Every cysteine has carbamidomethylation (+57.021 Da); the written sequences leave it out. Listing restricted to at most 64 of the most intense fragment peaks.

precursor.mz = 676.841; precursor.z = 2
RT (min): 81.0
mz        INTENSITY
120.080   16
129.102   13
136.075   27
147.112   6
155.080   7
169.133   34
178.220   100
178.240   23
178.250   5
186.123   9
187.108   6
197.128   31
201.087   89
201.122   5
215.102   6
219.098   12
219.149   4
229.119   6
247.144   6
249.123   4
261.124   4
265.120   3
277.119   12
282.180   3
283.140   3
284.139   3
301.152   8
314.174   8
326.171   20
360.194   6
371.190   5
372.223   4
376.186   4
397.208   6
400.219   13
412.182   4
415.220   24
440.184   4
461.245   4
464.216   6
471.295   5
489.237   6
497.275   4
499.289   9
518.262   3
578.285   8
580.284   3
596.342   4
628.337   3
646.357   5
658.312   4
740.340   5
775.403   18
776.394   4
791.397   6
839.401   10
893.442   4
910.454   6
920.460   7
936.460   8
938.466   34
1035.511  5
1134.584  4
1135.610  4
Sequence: GKDVVFEYPVEA - high
Modified residues: none
Elemental formula: C63H93N13O20
Calculated monoisotopic mass: 1351.6660 Da
Explained intensity: 65%
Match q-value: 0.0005
Measured neutral mass: 1351.667 Da
Peptide ends: one end was not made by the enzyme
Order taken from the database: G1-K2, E11-A12
Peaks accounted for: 120.080: imm(F), 136.075: imm(Y), 169.133: int. PV-CO, 186.123: b2, 187.108: int. DV-CO, 197.128: int. PV, 201.087: y2-H2O, 215.102: int. DV, 219.098: y2, 219.149: int. VF-CO, 229.119: int. VE, 247.144: int. VF, 249.123: int. FE-CO, 261.124: int. YP, 277.119: int. FE, 283.140: b3-H2O, 301.152: b3, 314.174: int. DVV, 326.171: int. PVE, 360.194: int. YPV, 372.223: a4, 376.186: int. VFE, 397.208: y4-H2O, 400.219: b4, 415.220: y4, 440.184: int. FEY, 471.295: a5, 489.237: int. EYPV, 499.289: b5, 518.262: b9^2, 578.285: y5, 646.357: b6, 775.403: b7, 920.460: b8-H2O, 938.466: b8, 1035.511: b9, 1134.584: b10

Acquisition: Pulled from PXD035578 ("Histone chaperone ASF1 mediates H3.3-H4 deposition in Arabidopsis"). The sample analysed here came from Arabidopsis thaliana. Recorded for this sample: strain: Col-0; method: IP-MS, 140 min gradient, Orbitrap. Enzymatic digestion was performed using trypsin. How were the ions fragmented? By HCD.